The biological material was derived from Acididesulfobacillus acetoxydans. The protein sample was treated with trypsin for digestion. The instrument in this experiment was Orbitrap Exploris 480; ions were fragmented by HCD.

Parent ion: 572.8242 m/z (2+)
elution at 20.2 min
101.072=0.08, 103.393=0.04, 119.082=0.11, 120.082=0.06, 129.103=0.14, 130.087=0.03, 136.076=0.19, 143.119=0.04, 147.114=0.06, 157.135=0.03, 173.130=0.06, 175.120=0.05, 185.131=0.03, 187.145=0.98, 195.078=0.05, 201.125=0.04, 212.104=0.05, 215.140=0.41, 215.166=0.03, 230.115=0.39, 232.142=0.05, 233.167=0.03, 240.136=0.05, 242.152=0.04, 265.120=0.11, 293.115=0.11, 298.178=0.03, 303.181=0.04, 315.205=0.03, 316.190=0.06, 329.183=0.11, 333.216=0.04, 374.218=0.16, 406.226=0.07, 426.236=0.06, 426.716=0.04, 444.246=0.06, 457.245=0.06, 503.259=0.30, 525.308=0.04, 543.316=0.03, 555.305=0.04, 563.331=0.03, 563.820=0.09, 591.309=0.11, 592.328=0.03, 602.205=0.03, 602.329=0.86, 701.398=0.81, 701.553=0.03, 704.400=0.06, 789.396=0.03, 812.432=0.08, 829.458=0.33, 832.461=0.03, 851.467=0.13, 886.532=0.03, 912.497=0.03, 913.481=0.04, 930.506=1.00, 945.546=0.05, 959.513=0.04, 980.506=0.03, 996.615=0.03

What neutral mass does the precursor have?
1143.634 Da = 2 × (m/z − 1.00728).

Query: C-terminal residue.
Residue: arginine (R).

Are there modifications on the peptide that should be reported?
No, none.

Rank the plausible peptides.
TITQVVEAAGR (prob. 99%)

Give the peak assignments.
101.072	imm. Q
175.120	y1
187.145	a2
212.104	TQ-H2O internal
215.140	b2
230.115	TQ internal
232.142	y2
298.178	b3-H2O
303.181	y3
316.190	b3
329.183	TQV internal
374.218	y4
406.226	y8-H2O++
426.236	b4-H2O
444.246	b4
457.245	y9-NH3++
503.259	y5
525.308	b5-H2O
543.316	b5
563.820	p-H2O++
602.329	y6
701.398	y7
812.432	y8-NH3
829.458	y8
912.497	y9-H2O
913.481	y9-NH3
930.506	y9
Another precursor seems to contribute: YEFIGNSSVK [z=2] - y1 147.114, b2 293.115, y3 333.216, y6 591.309, y7 704.400, y8 851.467, y9 980.506